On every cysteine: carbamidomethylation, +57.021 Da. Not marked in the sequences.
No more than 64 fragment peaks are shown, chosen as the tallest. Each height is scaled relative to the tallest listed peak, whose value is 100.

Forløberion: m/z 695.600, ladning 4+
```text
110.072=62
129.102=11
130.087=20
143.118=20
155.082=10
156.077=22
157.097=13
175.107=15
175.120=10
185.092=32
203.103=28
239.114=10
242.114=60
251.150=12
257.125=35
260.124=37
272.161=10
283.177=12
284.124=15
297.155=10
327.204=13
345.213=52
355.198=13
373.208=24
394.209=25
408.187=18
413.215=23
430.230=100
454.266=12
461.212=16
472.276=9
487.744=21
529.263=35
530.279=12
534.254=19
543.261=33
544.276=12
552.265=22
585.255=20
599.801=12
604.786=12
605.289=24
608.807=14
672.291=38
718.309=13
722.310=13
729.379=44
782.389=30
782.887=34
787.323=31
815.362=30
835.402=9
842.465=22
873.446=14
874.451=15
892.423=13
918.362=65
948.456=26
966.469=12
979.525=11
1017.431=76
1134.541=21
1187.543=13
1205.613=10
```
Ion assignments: 430.230 = y4+ | 729.379 = y7+ | 842.465 = y8+ | 979.525 = y9+ | 1205.613 = y11+ | 782.389 = y15++ | 966.469 = b9+ | 552.265 = b10++ | 608.807 = b11++ | 835.402 = b24+++ | 129.102 = y1-H2O+ | 130.087 = y1-NH3+ | 413.215 = y8-NH3++ | 948.456 = b9-H2O+ | 543.261 = b10-H2O++ | 599.801 = b11-H2O++ | 892.423 = b17-NH3++ | 284.124 = int. EPG | 585.255 = int. PSSSPE | 110.072 = imm H | 782.887 = y15++ M+1
Assignment: EPPRSPQSSHLPSSSPEHLGLEPGEK
Certainty: 90%
Calculated monoisotopic mass: 2778.3573 Da
Taxon: Homo sapiens
Observed mass: 2778.371 Da
Order taken from the database: E1-S9, P12-S15, P16-E17, G20-E22, P23-G24, E25-K26

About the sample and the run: The biological source of the sample is Homo sapiens. Protein digestion was performed with trypsin. Ions fragmented via HCD.